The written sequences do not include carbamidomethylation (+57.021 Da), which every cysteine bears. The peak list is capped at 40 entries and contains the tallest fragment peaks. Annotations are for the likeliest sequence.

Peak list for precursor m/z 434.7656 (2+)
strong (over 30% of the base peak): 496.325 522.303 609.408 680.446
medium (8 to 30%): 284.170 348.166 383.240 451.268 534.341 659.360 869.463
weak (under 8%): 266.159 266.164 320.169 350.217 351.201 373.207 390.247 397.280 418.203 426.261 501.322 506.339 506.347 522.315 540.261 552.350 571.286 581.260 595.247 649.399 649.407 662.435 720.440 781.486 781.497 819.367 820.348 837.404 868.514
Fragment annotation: {"y(2)-H2O": 266.159, "y(2)": 284.170, "int(LVH)": 350.217, "b(4)": 373.207, "y(3)": 383.240, "int(AILV)": 397.280, "y(4)": 496.325, "y(5)": 609.408, "y(6)": 680.446, "y(7)": 781.497}
Interpretation: STAILVHK (secure, 99%)
Formula: C39H69N11O11 | Error: -1.3 ppm | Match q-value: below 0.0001 | Neutral mass: 867.517 Da | Residues whose order the peaks leave open: H7-K8

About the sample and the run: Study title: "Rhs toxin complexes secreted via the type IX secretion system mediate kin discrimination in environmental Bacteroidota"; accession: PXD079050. The biological material was derived from Chryseobacterium nematophagum. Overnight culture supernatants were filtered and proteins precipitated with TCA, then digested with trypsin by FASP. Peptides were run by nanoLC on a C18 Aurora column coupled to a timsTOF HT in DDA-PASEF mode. Experimental condition: material: culture supernatant (secreted proteins); time: overnight culture; extract: TCA precipitation. The digesting enzyme was trypsin. Run on timsTOF HT.